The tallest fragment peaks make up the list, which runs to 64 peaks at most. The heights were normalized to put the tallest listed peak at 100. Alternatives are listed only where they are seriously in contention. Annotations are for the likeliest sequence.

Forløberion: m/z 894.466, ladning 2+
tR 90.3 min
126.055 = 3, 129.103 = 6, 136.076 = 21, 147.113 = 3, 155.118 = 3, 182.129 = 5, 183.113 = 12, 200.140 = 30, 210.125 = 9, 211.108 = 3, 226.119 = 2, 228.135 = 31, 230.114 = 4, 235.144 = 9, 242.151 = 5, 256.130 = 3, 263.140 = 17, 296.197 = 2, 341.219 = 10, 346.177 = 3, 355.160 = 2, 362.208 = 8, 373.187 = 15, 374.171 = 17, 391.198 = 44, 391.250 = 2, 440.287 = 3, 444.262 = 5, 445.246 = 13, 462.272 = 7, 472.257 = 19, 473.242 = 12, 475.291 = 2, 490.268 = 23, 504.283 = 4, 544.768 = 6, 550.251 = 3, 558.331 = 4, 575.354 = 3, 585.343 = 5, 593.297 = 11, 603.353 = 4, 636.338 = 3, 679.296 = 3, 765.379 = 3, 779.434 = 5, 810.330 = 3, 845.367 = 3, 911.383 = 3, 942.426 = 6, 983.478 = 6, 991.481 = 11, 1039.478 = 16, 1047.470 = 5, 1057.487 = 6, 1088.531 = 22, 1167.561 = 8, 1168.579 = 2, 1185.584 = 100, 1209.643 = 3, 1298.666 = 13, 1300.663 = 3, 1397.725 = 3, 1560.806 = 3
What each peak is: 147.113 y1 | 636.338 y5 | 765.379 y6 | 991.481 y8 | 1088.531 y9 | 544.768 y9^2 | 1185.584 y10 | 593.297 y10^2 | 1298.666 y11 | 1397.725 y12 | 1560.806 y13 | 228.135 b2 | 391.198 b3 | 490.268 b4 | 603.353 b5 | 129.103 y1-H2O | 1167.561 y10-H2O | 210.125 b2-H2O | 211.108 b2-NH3 | 373.187 b3-H2O | 374.171 b3-NH3 | 472.257 b4-H2O | 473.242 b4-NH3 | 585.343 b5-H2O | 200.140 a2 | 462.272 a4 | 575.354 a5 | 235.144 int. VY-CO | 263.140 int. VY | 362.208 int. VYV | 475.291 int. VYVL | 550.251 int. PPPEE | 679.296 int. PPPEEE | 136.076 immonium Y
Suggested sequence: QVYVLPPPEEEMTKK
Reliability: high, 99%
Elemental formula: C81H130N18O25S
Share of listed intensity explained: 76%
Bonds covered: 9 of 14
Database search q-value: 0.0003
Precursor neutral mass: 1786.917 Da

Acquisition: Protease for the digest: trypsin. The mass spectrometer used was Q Exactive HF, with HCD as the fragmentation method.